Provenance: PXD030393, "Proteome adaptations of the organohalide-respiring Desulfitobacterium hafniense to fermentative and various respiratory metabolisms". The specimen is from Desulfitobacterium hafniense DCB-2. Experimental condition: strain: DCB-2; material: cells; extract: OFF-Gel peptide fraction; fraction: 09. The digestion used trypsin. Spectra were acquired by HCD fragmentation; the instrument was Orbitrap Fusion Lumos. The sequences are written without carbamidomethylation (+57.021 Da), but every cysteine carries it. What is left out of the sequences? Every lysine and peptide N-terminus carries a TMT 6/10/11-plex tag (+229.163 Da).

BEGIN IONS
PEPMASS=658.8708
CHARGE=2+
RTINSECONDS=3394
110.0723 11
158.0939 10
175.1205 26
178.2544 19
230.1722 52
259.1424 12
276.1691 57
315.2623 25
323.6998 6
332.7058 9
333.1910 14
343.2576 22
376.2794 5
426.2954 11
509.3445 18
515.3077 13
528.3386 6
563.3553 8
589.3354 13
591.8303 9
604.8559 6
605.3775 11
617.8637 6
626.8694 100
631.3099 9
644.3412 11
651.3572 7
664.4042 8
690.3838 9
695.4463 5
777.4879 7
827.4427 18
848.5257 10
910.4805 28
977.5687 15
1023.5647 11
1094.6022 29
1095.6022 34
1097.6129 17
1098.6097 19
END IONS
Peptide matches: {"LM[+15.9949]HTLAETR": "almost certain, 99%"}
Modified residues: oxidation on M2; Molecular formula: C53[13C]4H98N15[15N]O17S; Theoretical neutral mass: 1315.7121 Da; Mass error: +11.3 ppm; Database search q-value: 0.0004; Protein match: GCN5-related N-acetyltransferase (Dhaf_2123, B8FS21); Specificity: one end was not made by the enzyme
Fragment matches: 110.0723 is Imm-H, 158.0939 is y1-17, 175.1205 is y1, 230.1722 is whole tag, 259.1424 is y2-17, 276.1691 is y2, 315.2623 is a1, 343.2576 is b1, 426.2954 is b2-64, 563.3553 is b3-64, 589.3354 is y5, 626.8694 is p-64^2, 664.4042 is b4-64, 690.3838 is y6, 777.4879 is b5-64, 827.4427 is y7, 848.5257 is b6-64, 910.4805 is y8-64, 977.5687 is b7-64, 1023.5647 is b7-18